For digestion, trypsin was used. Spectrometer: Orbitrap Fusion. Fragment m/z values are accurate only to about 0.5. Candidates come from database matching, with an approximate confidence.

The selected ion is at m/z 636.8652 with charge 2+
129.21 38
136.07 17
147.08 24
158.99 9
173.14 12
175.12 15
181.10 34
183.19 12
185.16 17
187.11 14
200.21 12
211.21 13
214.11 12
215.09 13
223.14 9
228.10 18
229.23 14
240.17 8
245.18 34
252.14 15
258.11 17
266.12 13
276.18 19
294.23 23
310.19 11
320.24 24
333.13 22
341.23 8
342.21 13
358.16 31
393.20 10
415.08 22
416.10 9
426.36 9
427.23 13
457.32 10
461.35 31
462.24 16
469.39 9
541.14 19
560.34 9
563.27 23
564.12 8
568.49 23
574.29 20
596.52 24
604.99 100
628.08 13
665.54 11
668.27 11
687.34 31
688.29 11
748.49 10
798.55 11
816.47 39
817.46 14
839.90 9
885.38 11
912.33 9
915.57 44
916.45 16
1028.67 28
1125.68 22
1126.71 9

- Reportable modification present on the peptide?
  Yes. Modification(s): oxidation on M1.

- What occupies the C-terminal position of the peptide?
  Lysine (K).

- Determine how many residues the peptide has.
  Residues: 11.

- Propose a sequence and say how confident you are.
  M(+15.99)PLVEIIKGEK, very strong

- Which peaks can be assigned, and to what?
  y1-H2O = 129.21 | y1 = 147.08 | b2 = 245.18 | y2-H2O = 258.11 | y2 = 276.18 | y3 = 333.13 | b3 = 358.16 | b4 = 457.32 | y4 = 461.35 | y5 = 574.29 | precursor-H2O++ = 628.08 | y6 = 687.34 | y6 isotope = 688.29 | y7 = 816.47 | y7 isotope = 817.46 | y8 = 915.57 | y8 isotope = 916.45 | y9 = 1028.67 | y10 = 1125.68